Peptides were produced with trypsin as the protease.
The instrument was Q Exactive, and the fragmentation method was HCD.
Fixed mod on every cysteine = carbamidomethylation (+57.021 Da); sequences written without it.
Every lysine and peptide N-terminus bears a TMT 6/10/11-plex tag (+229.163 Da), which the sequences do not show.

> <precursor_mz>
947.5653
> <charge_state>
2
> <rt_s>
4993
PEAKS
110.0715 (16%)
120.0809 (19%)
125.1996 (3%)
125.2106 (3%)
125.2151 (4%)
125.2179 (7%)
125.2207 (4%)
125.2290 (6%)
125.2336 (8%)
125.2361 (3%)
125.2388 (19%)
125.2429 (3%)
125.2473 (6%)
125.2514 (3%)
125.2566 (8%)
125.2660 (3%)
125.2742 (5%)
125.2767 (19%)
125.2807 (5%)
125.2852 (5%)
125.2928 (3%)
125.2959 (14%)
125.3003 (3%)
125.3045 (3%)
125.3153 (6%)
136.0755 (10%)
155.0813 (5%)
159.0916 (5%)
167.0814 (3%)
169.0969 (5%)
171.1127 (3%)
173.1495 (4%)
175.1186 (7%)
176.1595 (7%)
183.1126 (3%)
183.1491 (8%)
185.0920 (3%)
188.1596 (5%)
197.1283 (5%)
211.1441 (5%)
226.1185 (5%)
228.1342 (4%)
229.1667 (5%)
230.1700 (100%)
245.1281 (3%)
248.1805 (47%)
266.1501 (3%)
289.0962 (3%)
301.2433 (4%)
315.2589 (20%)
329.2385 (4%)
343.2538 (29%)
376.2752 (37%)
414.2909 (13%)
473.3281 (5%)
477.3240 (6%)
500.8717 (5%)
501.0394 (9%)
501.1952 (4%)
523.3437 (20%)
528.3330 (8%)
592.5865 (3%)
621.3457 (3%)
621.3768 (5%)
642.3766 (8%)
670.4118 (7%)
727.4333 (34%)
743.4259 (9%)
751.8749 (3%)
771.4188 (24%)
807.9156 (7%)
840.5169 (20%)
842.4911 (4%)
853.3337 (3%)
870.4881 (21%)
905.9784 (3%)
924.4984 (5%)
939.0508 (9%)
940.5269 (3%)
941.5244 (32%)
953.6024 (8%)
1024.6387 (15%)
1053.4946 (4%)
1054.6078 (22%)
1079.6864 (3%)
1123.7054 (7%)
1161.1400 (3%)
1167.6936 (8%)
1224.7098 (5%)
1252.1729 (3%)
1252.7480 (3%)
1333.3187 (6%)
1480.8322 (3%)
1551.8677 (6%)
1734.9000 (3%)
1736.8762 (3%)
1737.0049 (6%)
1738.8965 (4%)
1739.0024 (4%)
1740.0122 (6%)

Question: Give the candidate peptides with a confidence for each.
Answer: IANNEVAIIGFFK
Est. probability: 99%

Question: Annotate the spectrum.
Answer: y1 at 376.2752, y2 at 523.3437, y3 at 670.4118, y4 at 727.4333, y5 at 840.5169, y6 at 953.6024, y7 at 1024.6387, y8 at 1123.7054, y9 at 1252.7480, y11 at 1480.8322, y12 at 1551.8677, b1 at 343.2538, b2 at 414.2909, b3 at 528.3330, b4 at 642.3766, b5 at 771.4188, b6 at 870.4881, b7 at 941.5244, b8 at 1054.6078, b9 at 1167.6936, b10 at 1224.7098, b7-NH3 at 924.4984, a1 at 315.2589, a5 at 743.4259, a6 at 842.4911, parent-NH3++ at 939.0508, int VA at 171.1127, F immonium at 120.0809, tag ion at 230.1700

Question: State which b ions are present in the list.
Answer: b1, b2, b3, b4, b5, b6, b7, b8, b9 and b10.